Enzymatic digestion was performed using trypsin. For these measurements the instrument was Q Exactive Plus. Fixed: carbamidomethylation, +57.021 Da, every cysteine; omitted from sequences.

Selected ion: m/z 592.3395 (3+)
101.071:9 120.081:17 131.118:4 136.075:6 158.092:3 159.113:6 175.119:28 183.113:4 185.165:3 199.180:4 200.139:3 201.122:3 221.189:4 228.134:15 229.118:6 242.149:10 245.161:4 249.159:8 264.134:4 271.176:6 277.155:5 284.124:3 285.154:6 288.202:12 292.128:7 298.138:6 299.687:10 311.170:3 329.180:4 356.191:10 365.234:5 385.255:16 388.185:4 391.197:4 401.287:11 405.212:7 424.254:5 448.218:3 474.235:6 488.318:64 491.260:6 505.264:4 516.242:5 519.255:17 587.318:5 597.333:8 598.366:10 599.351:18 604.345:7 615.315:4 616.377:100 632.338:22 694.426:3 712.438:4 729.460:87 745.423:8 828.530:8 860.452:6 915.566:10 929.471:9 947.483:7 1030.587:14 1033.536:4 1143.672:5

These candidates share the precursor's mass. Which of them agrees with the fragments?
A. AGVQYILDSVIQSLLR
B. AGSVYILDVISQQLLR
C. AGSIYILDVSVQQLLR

Answer: A

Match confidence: 99%
Fragment matches:
| m/z | ion |
|---|---|
| 101.071 | a2 |
| 136.075 | immonium Y |
| 158.092 | y1-NH3 |
| 175.119 | y1 |
| 183.113 | int SL-H2O |
| 200.139 | a3 |
| 201.122 | int SL |
| 228.134 | b3 |
| 229.118 | int LD |
| 242.149 | int IQ |
| 249.159 | int YI-CO |
| 264.134 | int QY-CO |
| 271.176 | y2-NH3 |
| 277.155 | int YI |
| 285.154 | int GVQ |
| 288.202 | y2 |
| 292.128 | int QY |
| 299.687 | y5-H2O++ |
| 311.170 | int IQS-H2O |
| 329.180 | int IQS |
| 356.191 | b4 |
| 365.234 | y6++ |
| 391.197 | int VQY |
| 401.287 | y3 |
| 405.212 | int QYI |
| 448.218 | int GVQY |
| 488.318 | y4 |
| 491.260 | a5 |
| 505.264 | int YILD |
| 519.255 | b5 |
| 598.366 | y5-H2O |
| 599.351 | y5-NH3 |
| 604.345 | a6 |
| 615.315 | b6-NH3 |
| 616.377 | y5 |
| 632.338 | b6 |
| 712.438 | y6-NH3 |
| 729.460 | y6 |
| 745.423 | b7 |
| 828.530 | y7 |
| 860.452 | b8 |
| 915.566 | y8 |
| 929.471 | b9-H2O |
| 947.483 | b9 |
| 1030.587 | y9 |
| 1143.672 | y10 |